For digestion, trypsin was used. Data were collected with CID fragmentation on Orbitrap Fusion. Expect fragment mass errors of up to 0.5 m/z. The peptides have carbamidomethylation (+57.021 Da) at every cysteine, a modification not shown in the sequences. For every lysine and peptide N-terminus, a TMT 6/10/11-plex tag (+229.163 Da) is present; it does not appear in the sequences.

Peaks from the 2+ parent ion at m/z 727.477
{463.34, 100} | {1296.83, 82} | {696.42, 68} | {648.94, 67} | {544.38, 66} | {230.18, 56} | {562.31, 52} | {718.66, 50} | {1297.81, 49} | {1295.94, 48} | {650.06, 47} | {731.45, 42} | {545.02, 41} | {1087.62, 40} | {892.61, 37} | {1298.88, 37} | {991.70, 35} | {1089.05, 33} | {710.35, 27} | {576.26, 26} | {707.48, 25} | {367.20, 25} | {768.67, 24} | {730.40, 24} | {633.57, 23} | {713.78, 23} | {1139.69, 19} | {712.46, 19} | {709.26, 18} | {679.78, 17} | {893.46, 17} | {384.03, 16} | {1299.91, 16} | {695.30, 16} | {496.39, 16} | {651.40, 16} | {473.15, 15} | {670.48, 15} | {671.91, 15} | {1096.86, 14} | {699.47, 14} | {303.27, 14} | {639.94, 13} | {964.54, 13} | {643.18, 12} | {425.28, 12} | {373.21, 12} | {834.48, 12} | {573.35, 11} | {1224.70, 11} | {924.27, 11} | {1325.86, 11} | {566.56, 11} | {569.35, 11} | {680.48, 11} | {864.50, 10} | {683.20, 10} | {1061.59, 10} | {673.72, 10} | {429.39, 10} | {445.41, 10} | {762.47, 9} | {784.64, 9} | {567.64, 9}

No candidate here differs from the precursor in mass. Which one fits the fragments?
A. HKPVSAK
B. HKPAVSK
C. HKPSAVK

Candidate B.

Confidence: 95%
Annotated peaks:
- b1+, 367.20
- y2+, 463.34
- y6++, 544.38
- y3+, 562.31
- y4+, 633.57
- a2+, 696.42
- b2-NH3+, 707.48
- y5-H2O+, 712.46
- parent-H2O++, 718.66
- y5+, 730.40
- b4+, 892.61
- b4+ M+1, 893.46
- b5+, 991.70
- b6-NH3+, 1061.59
- y6+, 1087.62